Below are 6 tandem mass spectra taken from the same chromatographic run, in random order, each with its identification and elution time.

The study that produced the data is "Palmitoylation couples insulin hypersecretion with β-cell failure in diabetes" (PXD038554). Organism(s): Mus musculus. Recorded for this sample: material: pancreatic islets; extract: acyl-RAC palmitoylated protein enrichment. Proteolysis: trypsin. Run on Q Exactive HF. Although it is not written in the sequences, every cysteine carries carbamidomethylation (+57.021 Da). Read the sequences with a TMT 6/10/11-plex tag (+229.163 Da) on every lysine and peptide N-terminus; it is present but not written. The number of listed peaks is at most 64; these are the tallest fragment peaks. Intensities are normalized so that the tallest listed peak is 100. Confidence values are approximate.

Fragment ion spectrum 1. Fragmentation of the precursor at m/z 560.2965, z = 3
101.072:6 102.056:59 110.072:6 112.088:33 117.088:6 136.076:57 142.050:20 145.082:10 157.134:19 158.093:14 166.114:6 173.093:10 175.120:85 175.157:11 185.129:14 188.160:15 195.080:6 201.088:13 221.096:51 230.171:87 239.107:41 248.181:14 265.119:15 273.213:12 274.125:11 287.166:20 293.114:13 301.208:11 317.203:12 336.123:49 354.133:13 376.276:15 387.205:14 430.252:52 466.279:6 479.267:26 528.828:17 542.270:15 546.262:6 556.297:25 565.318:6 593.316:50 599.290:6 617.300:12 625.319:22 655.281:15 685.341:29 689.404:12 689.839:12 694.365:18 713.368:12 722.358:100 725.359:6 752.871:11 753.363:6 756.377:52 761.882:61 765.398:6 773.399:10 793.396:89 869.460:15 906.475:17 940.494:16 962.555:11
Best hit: AEYEALAEQNRR 99%
Peaks accounted for:
101.072 immonium Q
102.056 immonium E
112.088 immonium R-NH3
136.076 immonium Y
157.134 internal AL-CO
158.093 y1-NH3
166.114 y2^2
173.093 internal EA-CO
175.120 y1
185.129 internal AL
201.088 internal EA
230.171 intact tag
265.119 internal EY-CO
273.213 a1
287.166 y4^2
293.114 internal EY
301.208 b1
387.205 y6^2
430.252 b2
479.267 y8^2
556.297 y4-NH3
565.318 a3
593.316 b3
625.319 y10^2
685.341 y5-NH3
689.839 y11^2
694.365 a4
722.358 b4
756.377 y6-NH3
765.398 a5
773.399 y6
793.396 b5
869.460 y7-NH3
906.475 b6
940.494 y8-NH3
RT: 72.0 min

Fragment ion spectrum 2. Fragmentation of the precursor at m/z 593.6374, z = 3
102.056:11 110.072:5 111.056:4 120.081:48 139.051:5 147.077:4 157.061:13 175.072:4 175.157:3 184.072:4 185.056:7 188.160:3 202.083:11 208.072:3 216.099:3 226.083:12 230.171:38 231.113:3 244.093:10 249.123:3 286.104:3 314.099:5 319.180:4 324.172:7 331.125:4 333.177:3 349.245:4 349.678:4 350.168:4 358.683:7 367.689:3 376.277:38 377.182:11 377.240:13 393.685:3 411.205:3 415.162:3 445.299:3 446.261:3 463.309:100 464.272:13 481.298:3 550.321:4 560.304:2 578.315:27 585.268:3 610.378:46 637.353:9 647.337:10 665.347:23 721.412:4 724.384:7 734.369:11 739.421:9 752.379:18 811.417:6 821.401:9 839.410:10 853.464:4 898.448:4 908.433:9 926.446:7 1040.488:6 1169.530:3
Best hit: FSNSSSSNEFSK 99%
Peaks accounted for:
102.056 immonium E
120.081 immonium F
147.077 internal SS-CO
157.061 internal SS-H2O
175.072 internal SS
184.072 internal SN-H2O
202.083 internal SN
216.099 internal NE-CO
226.083 internal NE-H2O
230.171 intact tag
244.093 internal NE
331.125 internal SNE
349.245 a1
376.277 y1
377.240 b1
445.299 y2-H2O
446.261 b2-H2O
463.309 y2
464.272 b2
550.321 a3
560.304 b3-H2O
578.315 b3
610.378 y3
637.353 a4
647.337 b4-H2O
665.347 b4
721.412 y4-H2O
724.384 a5
734.369 b5-H2O
739.421 y4
752.379 b5
811.417 a6
821.401 b6-H2O
839.410 b6
853.464 y5
898.448 a7
908.433 b7-H2O
926.446 b7
1040.488 b8
1169.530 b9
RT: 103.5 min

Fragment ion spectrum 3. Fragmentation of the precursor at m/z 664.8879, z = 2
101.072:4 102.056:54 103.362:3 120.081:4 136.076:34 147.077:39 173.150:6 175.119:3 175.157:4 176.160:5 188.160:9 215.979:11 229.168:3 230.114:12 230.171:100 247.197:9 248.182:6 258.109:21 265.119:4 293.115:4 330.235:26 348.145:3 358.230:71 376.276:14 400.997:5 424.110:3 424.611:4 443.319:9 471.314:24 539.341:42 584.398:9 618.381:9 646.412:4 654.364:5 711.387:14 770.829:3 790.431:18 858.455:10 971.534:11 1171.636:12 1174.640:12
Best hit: QIFGDYK 99%
Peaks accounted for:
101.072 immonium Q
120.081 immonium F
136.076 immonium Y
230.171 intact tag
330.235 a1
358.230 b1
376.276 y1
443.319 a2
471.314 b2
539.341 y2
618.381 b3
654.364 y3
711.387 y4
790.431 b5
858.455 y5
971.534 y6
RT: 127.5 min

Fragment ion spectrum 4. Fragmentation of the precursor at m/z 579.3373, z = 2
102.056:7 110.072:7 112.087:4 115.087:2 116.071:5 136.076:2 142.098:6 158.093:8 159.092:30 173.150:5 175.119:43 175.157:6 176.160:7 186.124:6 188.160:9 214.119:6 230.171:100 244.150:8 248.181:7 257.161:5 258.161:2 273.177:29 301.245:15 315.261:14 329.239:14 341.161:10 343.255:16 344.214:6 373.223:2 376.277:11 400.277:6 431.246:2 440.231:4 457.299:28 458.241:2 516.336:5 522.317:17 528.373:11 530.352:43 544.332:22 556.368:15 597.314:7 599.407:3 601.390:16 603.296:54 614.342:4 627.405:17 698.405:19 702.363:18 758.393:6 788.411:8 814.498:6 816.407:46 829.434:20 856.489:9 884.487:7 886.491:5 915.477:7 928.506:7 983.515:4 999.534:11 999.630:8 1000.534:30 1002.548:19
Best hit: VAGSPGWVR 99%
Peaks accounted for:
112.087 immonium R-NH3
158.093 y1-NH3
159.092 immonium W
175.119 y1
230.171 intact tag
257.161 y2-NH3
301.245 a1
329.239 b1
341.161 internal PGW
400.277 b2
440.231 internal PGWV
457.299 b3
516.336 a4
544.332 b4
597.314 y5-NH3
614.342 y5
698.405 b6
758.393 y7
829.434 y8
856.489 a7
884.487 b7
RT: 95.6 min

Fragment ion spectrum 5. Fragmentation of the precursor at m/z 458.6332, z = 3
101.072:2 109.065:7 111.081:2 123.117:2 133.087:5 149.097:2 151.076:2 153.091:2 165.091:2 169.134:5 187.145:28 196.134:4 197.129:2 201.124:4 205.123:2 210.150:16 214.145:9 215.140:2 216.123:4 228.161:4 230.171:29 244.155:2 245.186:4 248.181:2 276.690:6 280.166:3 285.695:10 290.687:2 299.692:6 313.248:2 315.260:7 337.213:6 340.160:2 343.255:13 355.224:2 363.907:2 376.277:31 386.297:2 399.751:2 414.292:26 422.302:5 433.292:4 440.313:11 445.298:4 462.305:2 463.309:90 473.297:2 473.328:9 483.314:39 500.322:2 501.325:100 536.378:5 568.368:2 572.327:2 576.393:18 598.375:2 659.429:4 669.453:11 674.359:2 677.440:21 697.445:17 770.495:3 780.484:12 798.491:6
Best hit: LASPVTLSK 99%
Peaks accounted for:
169.134 internal PV-CO
187.145 internal TL-CO
197.129 internal PV
201.124 internal VT
215.140 internal TL
230.171 intact tag
315.260 a1
343.255 b1
376.277 y1
386.297 a2
414.292 b2
445.298 y2-H2O
463.309 y2
473.328 a3
483.314 b3-H2O
501.325 b3
576.393 y3
598.375 b4
659.429 y4-H2O
669.453 a5
677.440 y4
697.445 b5
770.495 a6
780.484 b6-H2O
798.491 b6
RT: 136.2 min

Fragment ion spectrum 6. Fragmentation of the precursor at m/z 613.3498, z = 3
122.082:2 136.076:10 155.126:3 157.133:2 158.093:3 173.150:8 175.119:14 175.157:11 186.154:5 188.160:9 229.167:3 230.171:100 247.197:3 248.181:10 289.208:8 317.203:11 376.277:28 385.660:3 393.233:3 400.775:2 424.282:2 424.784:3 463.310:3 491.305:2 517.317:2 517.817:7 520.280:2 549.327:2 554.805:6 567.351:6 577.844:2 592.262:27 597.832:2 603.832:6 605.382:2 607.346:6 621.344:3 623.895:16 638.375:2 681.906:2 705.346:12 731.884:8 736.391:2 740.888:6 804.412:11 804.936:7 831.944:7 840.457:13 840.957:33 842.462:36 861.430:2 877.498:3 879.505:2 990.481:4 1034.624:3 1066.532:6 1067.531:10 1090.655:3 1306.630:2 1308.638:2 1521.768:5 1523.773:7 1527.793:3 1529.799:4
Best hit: SCDLVGEKDK 99%
Peaks accounted for:
230.171 intact tag
289.208 a1
317.203 b1
376.277 y1
424.784 y3^2
491.305 y2
517.817 y5^2
567.351 y6^2
592.262 b3
607.346 prec-H2O^3
623.895 y7^2
705.346 b4
731.884 b9^2
804.412 b5
861.430 b6
990.481 b7
1034.624 y5
RT: 85.9 min